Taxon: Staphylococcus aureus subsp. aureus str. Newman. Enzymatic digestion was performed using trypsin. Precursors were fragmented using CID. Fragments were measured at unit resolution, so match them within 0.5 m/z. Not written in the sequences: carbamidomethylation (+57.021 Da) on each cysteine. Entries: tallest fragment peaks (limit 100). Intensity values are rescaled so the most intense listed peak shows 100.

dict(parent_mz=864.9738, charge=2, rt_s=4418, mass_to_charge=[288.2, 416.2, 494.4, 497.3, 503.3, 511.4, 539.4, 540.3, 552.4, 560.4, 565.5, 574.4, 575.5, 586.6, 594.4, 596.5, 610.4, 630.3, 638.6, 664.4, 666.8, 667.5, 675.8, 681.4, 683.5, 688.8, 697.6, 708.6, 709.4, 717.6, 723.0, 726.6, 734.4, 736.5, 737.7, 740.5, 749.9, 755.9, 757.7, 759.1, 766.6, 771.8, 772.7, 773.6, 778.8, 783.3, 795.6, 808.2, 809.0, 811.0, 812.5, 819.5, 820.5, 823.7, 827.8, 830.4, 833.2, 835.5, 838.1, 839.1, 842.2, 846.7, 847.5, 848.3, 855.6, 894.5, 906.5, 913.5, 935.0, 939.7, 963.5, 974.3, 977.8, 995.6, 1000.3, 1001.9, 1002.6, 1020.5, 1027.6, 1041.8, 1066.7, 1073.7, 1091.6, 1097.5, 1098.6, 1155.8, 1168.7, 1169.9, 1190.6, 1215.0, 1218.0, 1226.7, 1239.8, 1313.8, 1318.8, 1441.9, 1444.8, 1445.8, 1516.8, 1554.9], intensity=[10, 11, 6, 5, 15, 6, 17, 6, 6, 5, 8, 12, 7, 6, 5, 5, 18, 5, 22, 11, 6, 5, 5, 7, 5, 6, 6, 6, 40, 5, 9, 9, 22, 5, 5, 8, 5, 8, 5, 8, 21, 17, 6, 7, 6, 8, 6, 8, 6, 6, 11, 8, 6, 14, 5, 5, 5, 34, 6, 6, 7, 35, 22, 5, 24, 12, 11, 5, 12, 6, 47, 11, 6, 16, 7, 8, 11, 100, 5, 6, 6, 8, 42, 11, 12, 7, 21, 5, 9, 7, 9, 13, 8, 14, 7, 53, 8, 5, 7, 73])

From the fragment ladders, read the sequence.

Given a precursor m/z of 864.9738 and a charge of 2+, the neutral mass equals 1727.933 Da.

y ions in order from the C-terminus, measured from water plus a proton (19.018):
y2 288.2: +269.2 = a gap (could be L/I + R, in either order)
y3 416.2: +128.0 = K/Q
y4 503.3: +87.1 = S
y5 574.4: +71.1 = A
y6 734.4: +160.0 = C(+57.02)
y7 835.5: +101.1 = T
y8 906.5: +71.0 = A
y9 963.5: +57.0 = G
y10 1020.5: +57.0 = G
y11 1091.6: +71.1 = A
y12 1190.6: +99.0 = V
y? 1318.8: +128.2 = a gap (could be K/Q, or A + G, in either order)
y? 1516.8: +198.0 = a gap (could be P + T, or V + V, in either order)
Subtract the last y ion from the whole peptide (MH+): 212.1 = a gap (could be D + P, or L/I + V, in either order)

From the N-terminus, the b series, with one proton (1.007) as its origin:
b? 539.4: +538.4 = an unresolved gap
b? 638.6: +99.2 = V
b? 766.6: +128.0 = a gap (could be K/Q, or A + G, in either order)
b? 823.7: +57.1 = G
b? 894.5: +70.8 = A
b? 995.6: +101.1 = T
b? 1155.8: +160.2 = C(+57.02)
b? 1226.7: +70.9 = A
b? 1313.8: +87.1 = S
b? 1441.9: +128.1 = K/Q
b? 1554.9: +113.0 = L/I
Gap from the last b ion to MH+ - H2O: 156.0 = R

That gives <212.1><198.0><128.2>VAGGATCAS(K/Q)LR; these steps do not settle the rest. I and L are not distinguished.

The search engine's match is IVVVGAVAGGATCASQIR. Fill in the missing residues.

- IV: calculated 212.152, observed 212.1
- VV: calculated 198.137, observed 198.0
- GA: calculated 128.059, observed 128.2
The whole peptide comes to 1727.935 Da, against 1727.933 measured.

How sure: 0.99
Peak identities: 288.2 (y2), 416.2 (y3), 503.3 (y4), 539.4 (b6), 540.3 (b6 iso1), 574.4 (y5), 610.4 (a7), 638.6 (b7), 681.4 (a8), 709.4 (b8 or y15(2+)), 734.4 (y6), 759.1 (y16(2+)), 766.6 (b9), 795.6 (a10), 823.7 (b10), 835.5 (y7), 894.5 (b11), 906.5 (y8), 963.5 (y9), 995.6 (b12), 1002.6 (y10-H2O), 1020.5 (y10), 1091.6 (y11), 1155.8 (b13), 1190.6 (y12), 1226.7 (b14), 1313.8 (b15), 1318.8 (y14), 1441.9 (b16), 1516.8 (y16), 1554.9 (b17)